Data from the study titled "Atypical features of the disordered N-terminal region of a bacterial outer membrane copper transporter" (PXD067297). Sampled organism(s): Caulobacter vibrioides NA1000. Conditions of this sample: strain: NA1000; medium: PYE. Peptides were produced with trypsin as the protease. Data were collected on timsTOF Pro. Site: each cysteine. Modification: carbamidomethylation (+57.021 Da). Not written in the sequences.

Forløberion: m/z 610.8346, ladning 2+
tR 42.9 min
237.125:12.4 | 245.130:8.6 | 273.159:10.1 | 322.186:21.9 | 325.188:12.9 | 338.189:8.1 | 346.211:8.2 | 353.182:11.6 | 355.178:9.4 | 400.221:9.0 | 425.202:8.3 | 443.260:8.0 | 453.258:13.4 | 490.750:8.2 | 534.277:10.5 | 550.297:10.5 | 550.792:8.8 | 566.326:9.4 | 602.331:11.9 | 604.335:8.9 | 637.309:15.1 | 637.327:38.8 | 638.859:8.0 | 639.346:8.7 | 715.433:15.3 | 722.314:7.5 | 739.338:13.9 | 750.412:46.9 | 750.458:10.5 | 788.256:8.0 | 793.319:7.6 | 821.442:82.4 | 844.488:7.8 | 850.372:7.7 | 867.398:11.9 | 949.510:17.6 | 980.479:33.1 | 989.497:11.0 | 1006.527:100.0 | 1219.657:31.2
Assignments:
322.186 → y2
400.221 → b4
550.297 → y4
566.326 → b6-H2O
637.327 → y5
750.412 → y6
821.442 → y7
949.510 → y8
989.497 → y9-NH3
1006.527 → y9
Top hit: TLGQALSLDFR (confidence 99%)
Calculated monoisotopic mass: 1219.6561 Da
Precursor mass error: -1.2 ppm
Matched intensity: 50%
Observed mass: 1219.655 Da